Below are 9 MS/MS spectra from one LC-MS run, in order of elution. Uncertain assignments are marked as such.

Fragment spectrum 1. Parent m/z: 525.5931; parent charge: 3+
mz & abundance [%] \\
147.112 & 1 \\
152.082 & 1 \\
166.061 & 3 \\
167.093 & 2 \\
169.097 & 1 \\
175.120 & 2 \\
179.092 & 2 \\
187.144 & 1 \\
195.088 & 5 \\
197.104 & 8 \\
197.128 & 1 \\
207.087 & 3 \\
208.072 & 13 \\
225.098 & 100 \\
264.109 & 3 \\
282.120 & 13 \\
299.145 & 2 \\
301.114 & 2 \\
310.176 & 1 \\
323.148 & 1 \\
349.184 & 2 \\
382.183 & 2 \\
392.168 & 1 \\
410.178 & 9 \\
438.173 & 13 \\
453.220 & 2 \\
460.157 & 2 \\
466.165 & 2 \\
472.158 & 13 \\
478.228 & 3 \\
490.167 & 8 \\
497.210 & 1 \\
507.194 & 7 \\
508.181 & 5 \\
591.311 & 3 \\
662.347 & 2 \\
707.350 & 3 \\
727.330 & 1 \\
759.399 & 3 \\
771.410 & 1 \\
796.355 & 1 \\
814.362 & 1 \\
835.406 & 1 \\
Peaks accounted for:
478.228  y4
591.311  y5
759.399  y7
662.347  y6
349.184  y3
175.120  y1
814.362  b8
796.355  b8-18
727.330  b7
Plausible peptides:
1. NSTHTSVSPAIESSR at M+2 (prob. 0.90)

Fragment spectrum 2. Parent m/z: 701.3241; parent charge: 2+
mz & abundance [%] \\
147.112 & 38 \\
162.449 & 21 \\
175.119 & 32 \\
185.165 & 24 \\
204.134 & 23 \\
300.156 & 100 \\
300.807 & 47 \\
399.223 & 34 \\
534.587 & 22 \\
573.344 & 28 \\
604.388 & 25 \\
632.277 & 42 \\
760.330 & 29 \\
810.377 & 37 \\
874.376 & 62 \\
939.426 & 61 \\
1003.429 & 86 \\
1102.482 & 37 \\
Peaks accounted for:
300.156  b3
1003.429  y8
874.376  y7
939.426  y8-64
632.277  y5
1102.482  y9
810.377  y7-64
399.223  b4
175.119  y1
760.330  y6
Plausible peptides:
1. ADIVENQVM(+15.99)D(-18.01)NR (prob. 0.85)

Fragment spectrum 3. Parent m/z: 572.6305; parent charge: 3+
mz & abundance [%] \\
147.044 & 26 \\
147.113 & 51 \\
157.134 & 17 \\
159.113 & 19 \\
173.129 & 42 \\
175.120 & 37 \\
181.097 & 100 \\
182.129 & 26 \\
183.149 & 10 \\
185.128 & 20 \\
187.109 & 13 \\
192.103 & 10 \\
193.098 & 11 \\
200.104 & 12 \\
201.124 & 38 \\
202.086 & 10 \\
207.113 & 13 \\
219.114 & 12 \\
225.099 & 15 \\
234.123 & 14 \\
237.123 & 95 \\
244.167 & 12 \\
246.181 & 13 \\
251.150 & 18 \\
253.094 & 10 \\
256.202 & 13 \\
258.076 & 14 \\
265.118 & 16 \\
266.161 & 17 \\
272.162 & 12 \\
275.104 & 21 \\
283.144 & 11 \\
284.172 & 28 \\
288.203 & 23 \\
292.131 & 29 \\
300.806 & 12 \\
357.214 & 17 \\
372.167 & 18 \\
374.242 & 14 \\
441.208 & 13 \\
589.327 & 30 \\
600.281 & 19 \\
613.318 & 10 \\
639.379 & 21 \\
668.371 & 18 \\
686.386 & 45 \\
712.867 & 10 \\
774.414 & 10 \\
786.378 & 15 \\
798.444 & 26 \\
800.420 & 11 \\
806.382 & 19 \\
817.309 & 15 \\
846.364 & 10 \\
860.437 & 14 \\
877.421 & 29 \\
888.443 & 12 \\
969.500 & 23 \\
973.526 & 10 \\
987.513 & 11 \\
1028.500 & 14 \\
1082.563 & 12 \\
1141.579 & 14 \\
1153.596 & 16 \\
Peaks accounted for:
147.113  y1
292.131  b2
284.172  y2
639.379  y5
275.104  b2-17
266.161  y2-18
1153.596  y9
712.867  y12(2+)
973.526  y8-17
Plausible peptides:
1. YQSLAYN(+0.98)HVLEIHK (prob. 0.55)

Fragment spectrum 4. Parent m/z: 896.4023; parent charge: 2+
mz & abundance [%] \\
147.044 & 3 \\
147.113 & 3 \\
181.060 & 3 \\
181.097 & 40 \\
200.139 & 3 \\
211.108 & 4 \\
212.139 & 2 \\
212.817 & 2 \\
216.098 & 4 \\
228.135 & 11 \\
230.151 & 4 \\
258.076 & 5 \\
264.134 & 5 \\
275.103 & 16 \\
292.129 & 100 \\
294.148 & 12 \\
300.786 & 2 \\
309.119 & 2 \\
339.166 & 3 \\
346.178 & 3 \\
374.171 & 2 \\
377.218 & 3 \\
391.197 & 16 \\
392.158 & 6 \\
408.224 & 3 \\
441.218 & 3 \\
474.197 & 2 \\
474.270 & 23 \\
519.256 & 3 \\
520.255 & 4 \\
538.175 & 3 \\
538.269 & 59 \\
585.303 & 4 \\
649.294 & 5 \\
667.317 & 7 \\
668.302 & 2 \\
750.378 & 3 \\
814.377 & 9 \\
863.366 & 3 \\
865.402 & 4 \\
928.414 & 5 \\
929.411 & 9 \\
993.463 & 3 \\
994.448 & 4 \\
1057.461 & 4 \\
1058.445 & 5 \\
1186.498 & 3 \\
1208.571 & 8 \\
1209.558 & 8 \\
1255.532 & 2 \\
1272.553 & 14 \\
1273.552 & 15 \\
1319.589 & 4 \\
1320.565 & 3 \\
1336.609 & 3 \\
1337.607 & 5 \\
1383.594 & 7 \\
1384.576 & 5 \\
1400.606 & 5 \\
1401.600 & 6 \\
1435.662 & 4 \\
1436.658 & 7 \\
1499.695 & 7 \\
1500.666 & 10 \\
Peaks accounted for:
292.129  b2
538.269  y4
474.270  y4-64
391.197  b3
275.103  b2-17
1273.552  y10
294.148  y2
228.135  internal QV
1500.666  y12
814.377  y6
929.411  y7
667.317  y5
1383.594  y11-18
1401.600  y11
1384.576  y11-17
1337.607  y11-64
264.134  a2
1058.445  y8
649.294  y5-18
216.098  internal QS
994.448  y8-64
230.151  y2-64
520.255  y4-18
1186.498  y9
441.218  y3
147.113  y1
750.378  y6-64
200.139  internal QV-28
519.256  b4
377.218  y3-64
374.171  b3-17
1255.532  y10-18
Plausible peptides:
1. YQVQSQEN(+0.98)FEPFM(+15.99)K (prob. 0.90)
2. YQVQSQ(+0.98)ENFEPFM(+15.99)K (prob. 0.10)

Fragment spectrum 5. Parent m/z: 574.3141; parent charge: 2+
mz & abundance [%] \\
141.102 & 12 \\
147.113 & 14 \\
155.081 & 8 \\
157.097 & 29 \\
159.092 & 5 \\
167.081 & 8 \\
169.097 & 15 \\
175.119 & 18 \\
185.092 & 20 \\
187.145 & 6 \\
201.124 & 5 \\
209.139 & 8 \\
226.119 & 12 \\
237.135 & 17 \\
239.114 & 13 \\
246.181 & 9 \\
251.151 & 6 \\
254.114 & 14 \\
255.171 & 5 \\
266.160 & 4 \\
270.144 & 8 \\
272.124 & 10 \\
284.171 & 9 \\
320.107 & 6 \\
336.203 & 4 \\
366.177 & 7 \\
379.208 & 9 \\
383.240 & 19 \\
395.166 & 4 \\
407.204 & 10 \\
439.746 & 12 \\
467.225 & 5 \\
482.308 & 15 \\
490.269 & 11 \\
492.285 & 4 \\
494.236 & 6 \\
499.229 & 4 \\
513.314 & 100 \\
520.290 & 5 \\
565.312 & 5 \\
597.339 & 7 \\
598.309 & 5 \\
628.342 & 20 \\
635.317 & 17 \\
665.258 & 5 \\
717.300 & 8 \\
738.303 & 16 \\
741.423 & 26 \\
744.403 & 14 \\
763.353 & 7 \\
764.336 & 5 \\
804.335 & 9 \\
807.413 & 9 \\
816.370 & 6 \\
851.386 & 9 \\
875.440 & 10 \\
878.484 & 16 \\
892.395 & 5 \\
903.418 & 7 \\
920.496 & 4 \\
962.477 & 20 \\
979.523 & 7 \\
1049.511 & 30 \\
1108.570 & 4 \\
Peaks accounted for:
513.314  y4
741.423  y6
628.342  y5
175.119  y1
635.317  b6
878.484  y7
169.097  b2
439.746  y7(2+)
141.102  a2
490.269  y8(2+)
407.204  b4
379.208  a4
270.144  b3
979.523  y8
366.177  internal HLD
467.225  internal THLD
565.312  parent-18(2+)
520.290  b5
Plausible peptides:
1. PATHLDPQLR (prob. 0.99)
Peptide ends: one end was not made by the enzyme

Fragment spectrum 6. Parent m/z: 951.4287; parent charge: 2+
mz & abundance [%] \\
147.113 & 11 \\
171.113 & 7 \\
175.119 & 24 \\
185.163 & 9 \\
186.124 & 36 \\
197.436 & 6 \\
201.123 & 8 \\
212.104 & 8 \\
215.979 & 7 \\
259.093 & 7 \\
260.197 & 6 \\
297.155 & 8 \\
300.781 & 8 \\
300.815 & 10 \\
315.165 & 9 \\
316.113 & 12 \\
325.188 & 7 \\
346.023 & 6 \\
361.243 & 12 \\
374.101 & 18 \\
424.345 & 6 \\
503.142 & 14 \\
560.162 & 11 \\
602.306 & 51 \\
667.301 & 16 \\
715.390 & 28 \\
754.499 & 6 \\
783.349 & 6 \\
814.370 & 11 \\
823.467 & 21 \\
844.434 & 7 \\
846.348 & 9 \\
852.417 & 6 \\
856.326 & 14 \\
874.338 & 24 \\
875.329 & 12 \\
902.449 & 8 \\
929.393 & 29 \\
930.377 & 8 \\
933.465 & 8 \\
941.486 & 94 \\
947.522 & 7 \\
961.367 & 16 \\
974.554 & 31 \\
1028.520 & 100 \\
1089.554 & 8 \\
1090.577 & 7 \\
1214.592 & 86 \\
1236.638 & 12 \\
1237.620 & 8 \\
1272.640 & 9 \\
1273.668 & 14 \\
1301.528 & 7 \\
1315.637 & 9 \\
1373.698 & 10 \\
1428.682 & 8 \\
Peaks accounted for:
1028.520  y9
941.486  y8
1214.592  y10
602.306  y5
186.124  internal GK
715.390  y6
175.119  y1
874.338  b7
374.101  b3
961.367  b8
856.326  b7-18
503.142  b4
316.113  internal EEG
560.162  b5
846.348  a7
315.165  internal EGK
297.155  internal EGK-18
844.434  y7
259.093  internal EE
Plausible peptides:
1. C(+39.99)TEEGKWSPELPVC(+57.02)AR (prob. 0.70)

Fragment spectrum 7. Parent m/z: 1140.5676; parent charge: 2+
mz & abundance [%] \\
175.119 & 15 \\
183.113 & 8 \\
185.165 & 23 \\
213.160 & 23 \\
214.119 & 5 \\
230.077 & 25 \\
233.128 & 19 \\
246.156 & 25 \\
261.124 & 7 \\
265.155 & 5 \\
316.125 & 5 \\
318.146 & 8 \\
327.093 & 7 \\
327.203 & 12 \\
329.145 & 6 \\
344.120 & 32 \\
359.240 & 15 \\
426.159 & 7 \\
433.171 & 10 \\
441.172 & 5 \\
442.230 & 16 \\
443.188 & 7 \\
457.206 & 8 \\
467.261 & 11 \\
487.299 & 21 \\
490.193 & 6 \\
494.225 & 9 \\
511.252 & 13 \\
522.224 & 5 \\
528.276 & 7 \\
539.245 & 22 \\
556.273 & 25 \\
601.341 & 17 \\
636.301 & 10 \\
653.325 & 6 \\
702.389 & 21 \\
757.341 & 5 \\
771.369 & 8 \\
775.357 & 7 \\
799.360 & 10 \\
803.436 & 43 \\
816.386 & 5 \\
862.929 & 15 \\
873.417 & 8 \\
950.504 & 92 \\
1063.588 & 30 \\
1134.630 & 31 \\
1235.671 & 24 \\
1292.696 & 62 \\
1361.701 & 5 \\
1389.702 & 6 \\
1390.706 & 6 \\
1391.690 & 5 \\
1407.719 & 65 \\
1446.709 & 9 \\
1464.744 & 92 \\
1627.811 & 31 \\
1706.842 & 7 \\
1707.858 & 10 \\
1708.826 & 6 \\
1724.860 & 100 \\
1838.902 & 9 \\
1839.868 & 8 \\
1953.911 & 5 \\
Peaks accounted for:
1724.860  y17
1464.744  y15
950.504  y9
1407.719  y14
1292.696  y13
803.436  y8
344.120  internal NDN
1134.630  y11
1627.811  y16
1063.588  y10
556.273  b5
230.077  internal ND
246.156  y2
1235.671  y12
213.160  b2
185.165  a2
539.245  b5-17
487.299  y5
702.389  y7
233.128  internal PY-28
601.341  y6
442.230  b4
175.119  y1
359.240  y3
862.929  y17(2+)
327.203  b3
636.301  b6-17
433.171  internal PYGN(+0.98)
1707.858  y17-18+i
799.360  b7-17
1838.902  y18
318.146  internal PYG
873.417  b8
443.188  internal VNDN
528.276  a5
1706.842  y17-18
261.124  internal PY
1390.706  y14-17
653.325  b6
329.145  internal VND
490.193  internal DNPY
1389.702  y14-18
214.119  internal VN
441.172  internal NDNP
816.386  b7
Plausible peptides:
1. IVNDNPYGN(+0.98)GTAIFTTNGAIAR (prob. 0.99)

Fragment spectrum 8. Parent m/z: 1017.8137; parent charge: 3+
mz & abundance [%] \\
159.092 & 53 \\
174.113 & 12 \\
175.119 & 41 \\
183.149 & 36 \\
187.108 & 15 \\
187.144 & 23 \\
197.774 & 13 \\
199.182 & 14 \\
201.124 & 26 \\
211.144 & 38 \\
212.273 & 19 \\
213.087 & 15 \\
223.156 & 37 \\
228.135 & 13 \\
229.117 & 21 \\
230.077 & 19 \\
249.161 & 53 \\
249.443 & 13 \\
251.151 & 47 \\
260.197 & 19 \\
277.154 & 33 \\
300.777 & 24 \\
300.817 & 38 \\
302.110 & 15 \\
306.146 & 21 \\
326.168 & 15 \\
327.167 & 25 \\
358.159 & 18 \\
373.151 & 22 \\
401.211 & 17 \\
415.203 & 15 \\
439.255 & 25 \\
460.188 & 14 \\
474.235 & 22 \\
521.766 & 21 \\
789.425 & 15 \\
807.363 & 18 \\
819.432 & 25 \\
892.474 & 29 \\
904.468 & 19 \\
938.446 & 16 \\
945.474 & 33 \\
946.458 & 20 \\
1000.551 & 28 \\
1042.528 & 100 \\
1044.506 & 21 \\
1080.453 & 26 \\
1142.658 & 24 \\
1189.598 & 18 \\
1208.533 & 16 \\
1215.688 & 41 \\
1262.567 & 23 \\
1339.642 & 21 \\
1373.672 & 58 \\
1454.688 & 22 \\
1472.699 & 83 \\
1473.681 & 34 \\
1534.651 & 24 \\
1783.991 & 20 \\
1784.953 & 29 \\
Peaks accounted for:
1042.528  y9
1373.672  y12
249.161  a2
159.092  immonium W
175.119  y1
945.474  y8
277.154  b2
373.151  internal WDA
521.766  y9(2+)
1189.598  y10
401.211  y3
326.168  internal VEP
Plausible peptides:
1. YLWDASVEPDPEKM(+15.99)PSFPPNYGLPER at M+1 (prob. 0.70)
2. YLW(+15.99)DASVEPDPEKMPSFPPNYGLPER at M+1 (prob. 0.15)

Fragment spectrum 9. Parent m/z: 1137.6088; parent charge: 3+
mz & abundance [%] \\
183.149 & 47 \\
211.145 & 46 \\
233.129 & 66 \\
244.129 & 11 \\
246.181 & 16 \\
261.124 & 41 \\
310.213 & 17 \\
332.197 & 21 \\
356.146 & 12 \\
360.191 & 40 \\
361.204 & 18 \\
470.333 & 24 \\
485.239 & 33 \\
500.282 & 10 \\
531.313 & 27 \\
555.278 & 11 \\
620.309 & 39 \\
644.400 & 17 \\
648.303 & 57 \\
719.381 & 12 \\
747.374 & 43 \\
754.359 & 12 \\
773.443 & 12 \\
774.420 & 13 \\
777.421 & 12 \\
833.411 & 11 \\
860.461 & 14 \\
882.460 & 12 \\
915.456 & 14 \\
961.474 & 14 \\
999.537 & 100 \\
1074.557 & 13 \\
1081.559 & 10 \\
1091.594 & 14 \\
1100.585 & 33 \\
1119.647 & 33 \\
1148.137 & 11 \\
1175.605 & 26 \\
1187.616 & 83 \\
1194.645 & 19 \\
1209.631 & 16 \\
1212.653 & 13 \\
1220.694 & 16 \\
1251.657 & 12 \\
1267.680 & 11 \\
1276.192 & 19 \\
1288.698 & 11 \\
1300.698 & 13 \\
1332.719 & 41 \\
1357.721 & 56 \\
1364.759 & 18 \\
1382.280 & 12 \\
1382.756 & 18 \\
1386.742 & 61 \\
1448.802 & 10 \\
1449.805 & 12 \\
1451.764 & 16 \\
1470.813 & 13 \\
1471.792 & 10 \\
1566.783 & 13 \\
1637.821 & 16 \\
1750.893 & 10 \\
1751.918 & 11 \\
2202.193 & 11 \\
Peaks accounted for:
999.537  y9
1187.616  y11
233.129  internal YP-28
1386.742  b11
648.303  b5
1357.721  y13
747.374  b6
1332.719  y24(2+)
261.124  internal YP
360.191  a3
620.309  a5
1100.585  y10
485.239  b4
531.313  y5
1276.192  y23(2+)
361.204  y3
644.400  y6
246.181  y2
860.461  b7
1300.698  y12
1470.813  y14
773.443  y7
719.381  a6
356.146  internal PEE
1267.680  y23-17(2+)
555.278  internal PTLNE
244.129  internal DK
Plausible peptides:
1. (-18.01)-EIYPYVIQELRPTLNELGISTPEELGLDKV (prob. 0.60)

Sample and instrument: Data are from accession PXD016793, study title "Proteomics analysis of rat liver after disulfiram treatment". Sample origin: Rattus norvegicus. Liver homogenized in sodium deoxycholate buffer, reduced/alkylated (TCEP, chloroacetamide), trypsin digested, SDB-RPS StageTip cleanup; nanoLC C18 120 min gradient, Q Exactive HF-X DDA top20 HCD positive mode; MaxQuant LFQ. Recorded for this sample: strain: Sprague-Dawley; material: liver; treatment: none (standard diet alone); dose: 0 mg/kg body weight; medium: standard diet; time: 12 weeks. The protein sample was treated with trypsin for digestion. Frag. method: HCD.